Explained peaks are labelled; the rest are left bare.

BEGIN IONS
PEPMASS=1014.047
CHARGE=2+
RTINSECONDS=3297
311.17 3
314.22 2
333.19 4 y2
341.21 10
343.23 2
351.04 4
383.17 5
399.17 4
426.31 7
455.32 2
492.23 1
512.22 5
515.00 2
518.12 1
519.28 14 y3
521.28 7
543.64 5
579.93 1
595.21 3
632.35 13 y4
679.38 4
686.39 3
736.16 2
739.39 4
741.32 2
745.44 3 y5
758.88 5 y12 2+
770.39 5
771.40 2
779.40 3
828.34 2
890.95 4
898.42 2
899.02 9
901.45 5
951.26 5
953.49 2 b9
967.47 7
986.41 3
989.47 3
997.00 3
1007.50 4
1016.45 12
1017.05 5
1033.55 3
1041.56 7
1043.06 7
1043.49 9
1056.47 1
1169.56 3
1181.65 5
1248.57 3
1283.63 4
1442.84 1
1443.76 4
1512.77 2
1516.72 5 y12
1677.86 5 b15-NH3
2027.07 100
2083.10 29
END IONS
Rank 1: ILNIGENQAEEALIWWK
Confidence in the match: high, 90%
Competing matches: none
Mods: none
Chemical formula: C94H143N23O27
Share of listed intensity explained: 13%
Cleavages seen: 6 of 16
Order not shown by the fragments: I1-G5, E6-A9, E10-A12, W16-K17

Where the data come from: The sample was sourced from Flavobacterium johnsoniae. Digestion enzyme: trypsin. Recorded on timsTOF Pro.